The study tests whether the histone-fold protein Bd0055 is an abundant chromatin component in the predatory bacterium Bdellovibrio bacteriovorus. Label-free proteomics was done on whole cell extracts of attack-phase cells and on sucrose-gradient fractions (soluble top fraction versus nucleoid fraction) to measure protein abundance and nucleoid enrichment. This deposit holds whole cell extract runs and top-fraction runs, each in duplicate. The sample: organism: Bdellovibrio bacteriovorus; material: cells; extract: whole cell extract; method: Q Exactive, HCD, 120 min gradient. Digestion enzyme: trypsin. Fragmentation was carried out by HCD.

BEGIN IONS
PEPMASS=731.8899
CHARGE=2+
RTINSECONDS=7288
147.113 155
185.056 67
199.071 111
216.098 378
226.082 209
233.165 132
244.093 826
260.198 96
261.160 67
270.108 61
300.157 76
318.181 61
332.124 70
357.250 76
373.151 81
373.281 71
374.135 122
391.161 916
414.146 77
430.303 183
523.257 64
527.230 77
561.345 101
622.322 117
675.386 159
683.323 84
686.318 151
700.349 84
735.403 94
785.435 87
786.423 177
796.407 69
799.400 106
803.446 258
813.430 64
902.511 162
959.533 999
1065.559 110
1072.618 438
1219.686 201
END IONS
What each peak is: y1 at 147.113, a2 at 216.098, b2-H2O at 226.082, int(FL-CO) at 233.165, b2 at 244.093, y2 at 260.198, int(FL) at 261.160, int(FLG) at 318.181, b3-H2O at 373.151, y3 at 373.281, b3-NH3 at 374.135, b3 at 391.161, y4 at 430.303, y5 at 561.345, y6 at 675.386, y7-NH3 at 786.423, y7 at 803.446, y8 at 902.511, y9 at 959.533, y10 at 1072.618, y11 at 1219.686
Proposed peptide: NEFLGVQNMGLIK 99%
PTMs: none
Elemental formula: C65H107N17O19S
Calculated monoisotopic mass: 1461.7650 Da
Precursor mass error: +0.2 ppm
Share of listed intensity explained: 78%
Bonds covered: 11 of 12
From protein: Uncharacterized protein (B9G79_08075, A0A1Z3N7Y7)
Protein's organism: Bdellovibrio bacteriovorus
Precursor neutral mass: 1461.765 Da
Stretches of unproven order: N1-E2